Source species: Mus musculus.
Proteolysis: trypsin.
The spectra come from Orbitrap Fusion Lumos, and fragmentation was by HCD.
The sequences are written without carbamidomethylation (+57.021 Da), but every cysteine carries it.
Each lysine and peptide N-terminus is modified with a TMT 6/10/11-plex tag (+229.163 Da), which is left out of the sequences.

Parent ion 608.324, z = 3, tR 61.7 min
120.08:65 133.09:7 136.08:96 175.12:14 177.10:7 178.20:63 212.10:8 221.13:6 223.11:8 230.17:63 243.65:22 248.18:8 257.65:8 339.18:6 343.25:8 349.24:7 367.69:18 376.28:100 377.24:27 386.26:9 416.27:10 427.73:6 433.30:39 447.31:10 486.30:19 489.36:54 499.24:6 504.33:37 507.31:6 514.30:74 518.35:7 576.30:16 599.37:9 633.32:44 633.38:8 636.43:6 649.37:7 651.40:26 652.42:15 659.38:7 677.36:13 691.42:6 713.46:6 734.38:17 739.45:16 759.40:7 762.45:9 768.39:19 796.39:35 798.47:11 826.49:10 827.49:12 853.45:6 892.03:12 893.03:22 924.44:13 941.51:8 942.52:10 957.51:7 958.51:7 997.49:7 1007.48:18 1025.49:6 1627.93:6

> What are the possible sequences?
{"SVCGYQTFFAGK": 0.99}

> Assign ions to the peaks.
m/z 120.08: F immonium
m/z 136.08: Y immonium
m/z 230.17: tag ion
m/z 376.28: y1
m/z 416.27: b2
m/z 433.30: y2
m/z 504.33: y3
m/z 514.30: y7^2
m/z 576.30: b3
m/z 633.32: b4
m/z 651.40: y4
m/z 768.39: a5
m/z 796.39: b5
m/z 798.47: y5
m/z 924.44: b6
m/z 997.49: a7
m/z 1007.48: b7-H2O
m/z 1025.49: b7

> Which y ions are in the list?
y1, y2, y3, y4, y5 and y7.

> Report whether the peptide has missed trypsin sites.
Missed sites: 0.